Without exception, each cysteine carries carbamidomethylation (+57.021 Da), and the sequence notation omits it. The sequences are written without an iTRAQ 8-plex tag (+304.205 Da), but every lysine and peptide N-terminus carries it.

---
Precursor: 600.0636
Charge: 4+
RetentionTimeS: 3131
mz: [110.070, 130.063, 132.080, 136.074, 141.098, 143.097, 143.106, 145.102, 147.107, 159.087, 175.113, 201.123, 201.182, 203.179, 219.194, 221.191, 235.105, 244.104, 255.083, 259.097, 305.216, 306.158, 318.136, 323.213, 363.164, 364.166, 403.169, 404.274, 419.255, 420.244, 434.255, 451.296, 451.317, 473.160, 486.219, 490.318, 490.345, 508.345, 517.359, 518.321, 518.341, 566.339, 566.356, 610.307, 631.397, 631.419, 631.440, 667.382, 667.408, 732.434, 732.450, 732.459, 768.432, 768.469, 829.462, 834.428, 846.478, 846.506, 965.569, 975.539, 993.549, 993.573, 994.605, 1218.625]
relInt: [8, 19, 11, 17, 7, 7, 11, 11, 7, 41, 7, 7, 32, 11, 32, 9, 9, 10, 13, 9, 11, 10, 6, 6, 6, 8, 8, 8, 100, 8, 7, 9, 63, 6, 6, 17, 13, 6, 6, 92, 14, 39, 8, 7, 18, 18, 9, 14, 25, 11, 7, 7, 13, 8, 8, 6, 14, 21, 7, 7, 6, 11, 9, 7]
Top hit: NVLTNFWGMDFTTDK, 99%
Modifications: only the fixed ones; Molecular formula: C95[13C]14H165N25[15N]2O31S; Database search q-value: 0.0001
Labelled peaks: 419.255 is b1, 518.321 is b2, 451.317 is y1, 566.339 is y2, 846.506 is b5, 631.397 is b3, 667.382 is y3, 768.432 is y4, 993.573 is b6, 829.462 is b5-NH3, 732.459 is b4, 975.539 is b6-H2O, 965.569 is a6, 363.164 is internal TNF

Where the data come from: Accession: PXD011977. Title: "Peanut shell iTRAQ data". The origin of the sample is Arachis hypogaea. Protease for the digest: trypsin. MS used: TripleTOF 5600.